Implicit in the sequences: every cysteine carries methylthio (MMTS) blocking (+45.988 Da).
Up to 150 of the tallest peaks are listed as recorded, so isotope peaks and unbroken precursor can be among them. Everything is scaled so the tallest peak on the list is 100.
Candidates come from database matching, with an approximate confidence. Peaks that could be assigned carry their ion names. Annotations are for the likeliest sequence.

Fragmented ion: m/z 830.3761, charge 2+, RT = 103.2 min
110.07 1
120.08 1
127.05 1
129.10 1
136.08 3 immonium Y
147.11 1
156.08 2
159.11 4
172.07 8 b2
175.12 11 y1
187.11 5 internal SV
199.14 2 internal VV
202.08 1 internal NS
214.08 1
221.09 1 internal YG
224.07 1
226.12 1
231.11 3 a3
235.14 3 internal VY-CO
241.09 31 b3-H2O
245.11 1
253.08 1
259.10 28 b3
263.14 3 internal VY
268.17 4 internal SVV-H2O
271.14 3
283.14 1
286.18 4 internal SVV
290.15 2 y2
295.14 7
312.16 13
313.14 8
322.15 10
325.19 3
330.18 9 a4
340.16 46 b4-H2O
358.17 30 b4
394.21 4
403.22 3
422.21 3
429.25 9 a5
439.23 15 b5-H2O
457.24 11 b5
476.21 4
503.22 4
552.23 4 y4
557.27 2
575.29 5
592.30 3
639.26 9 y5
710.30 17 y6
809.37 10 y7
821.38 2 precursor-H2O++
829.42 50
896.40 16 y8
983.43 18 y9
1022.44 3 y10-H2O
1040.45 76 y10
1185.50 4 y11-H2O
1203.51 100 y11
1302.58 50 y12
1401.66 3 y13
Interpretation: GNSVVYGSSVASCLDR 99%
Modifications: only the fixed ones
Molecular formula: C67H110N20O25S2
Calculated monoisotopic mass: 1658.7392 Da
Precursor error: -1.0 ppm
Explained intensity: 80%
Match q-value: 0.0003
Protein's organism: Heligmosomoides polygyrus
Observed mass: 1658.738 Da

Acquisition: Species: Heligmosomoides polygyrus bakeri. Sample details: material: excretory-secretory products; time: L4 stage (6 days post infection). Enzymatic digestion was performed using trypsin. The mass spectrometer was LTQ Orbitrap Elite.